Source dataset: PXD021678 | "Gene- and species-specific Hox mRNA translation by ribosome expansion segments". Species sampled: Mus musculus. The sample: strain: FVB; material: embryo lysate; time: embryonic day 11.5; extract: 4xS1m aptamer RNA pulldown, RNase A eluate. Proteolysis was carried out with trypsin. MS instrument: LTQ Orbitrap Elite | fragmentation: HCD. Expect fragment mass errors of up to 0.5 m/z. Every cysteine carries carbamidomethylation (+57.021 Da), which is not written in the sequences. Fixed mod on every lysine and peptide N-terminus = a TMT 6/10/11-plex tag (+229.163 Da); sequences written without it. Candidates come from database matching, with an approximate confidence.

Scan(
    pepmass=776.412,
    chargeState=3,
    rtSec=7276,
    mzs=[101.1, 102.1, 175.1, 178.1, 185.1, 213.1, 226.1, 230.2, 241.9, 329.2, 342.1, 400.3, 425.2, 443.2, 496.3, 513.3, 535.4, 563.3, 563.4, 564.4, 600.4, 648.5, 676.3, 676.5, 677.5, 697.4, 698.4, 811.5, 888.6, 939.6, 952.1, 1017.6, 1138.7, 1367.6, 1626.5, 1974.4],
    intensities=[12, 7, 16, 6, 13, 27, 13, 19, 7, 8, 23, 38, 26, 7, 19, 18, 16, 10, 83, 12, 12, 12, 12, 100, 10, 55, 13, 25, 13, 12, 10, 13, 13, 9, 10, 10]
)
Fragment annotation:
| m/z | ion |
|---|---|
| 175.1 | y1 |
| 513.3 | y4 |
| 600.4 | y5 |
| 697.4 | y6 |
| 811.5 | y7 |
| 939.6 | y8 |
| 1138.7 | y10 |
| 329.2 | b1 |
| 400.3 | b2 |
| 563.4 | b3 |
| 676.5 | b4 |
| 888.6 | b6 |
| 1017.6 | b7 |
| 496.3 | y4-NH3 |
| 535.4 | a3 |
| 648.5 | a4 |
| 564.4 | b3+i |
| 677.5 | b4+i |
| 698.4 | y6+i |
Rank 1: VAYIPDETAAQQNPSPQLR - 0.99
Modifications: only the fixed ones; Formula: C99[13C]4H164N27[15N]O33; Calculated monoisotopic mass: 2326.2120 Da; Protein match: Insulin-like growth factor 2 mRNA-binding protein 3 (Igf2bp3, Q9CPN8); Residues: 151-169; Neutral mass: 2326.214 Da